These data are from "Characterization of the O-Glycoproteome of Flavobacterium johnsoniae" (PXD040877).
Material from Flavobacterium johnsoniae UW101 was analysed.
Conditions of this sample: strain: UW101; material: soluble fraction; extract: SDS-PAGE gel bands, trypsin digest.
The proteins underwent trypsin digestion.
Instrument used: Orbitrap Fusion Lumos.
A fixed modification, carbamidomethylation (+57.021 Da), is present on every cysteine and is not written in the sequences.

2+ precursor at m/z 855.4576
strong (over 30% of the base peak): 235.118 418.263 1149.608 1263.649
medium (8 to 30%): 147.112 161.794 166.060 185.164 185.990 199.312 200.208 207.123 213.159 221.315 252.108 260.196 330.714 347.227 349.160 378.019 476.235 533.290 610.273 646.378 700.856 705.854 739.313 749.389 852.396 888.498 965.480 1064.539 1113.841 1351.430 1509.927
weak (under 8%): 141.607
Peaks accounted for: 147.112 is y1; 185.164 is a2; 207.123 is int(PH-CO); 213.159 is b2; 235.118 is int(PH); 252.108 is int(HN); 260.196 is y2; 347.227 is y3; 349.160 is int(PHN); 418.263 is y4; 476.235 is b8 2+; 533.290 is y5; 610.273 is int(PHNFN); 646.378 is y6; 700.856 is y12 2+; 739.313 is int(PHNFNE); 749.389 is y13 2+; 888.498 is y8; 1064.539 is b9; 1149.608 is y10; 1263.649 is y11
What it could be:
- VLPHNFNELIDASIK (99%)
Mods: none
Calculated mass: 1708.9148 Da
Explained intensity: 75%
Cleavages seen: 12 of 14
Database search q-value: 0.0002
Protein's organism: Flavobacterium johnsoniae
Order not shown by the fragments: V1-L2, F6-N7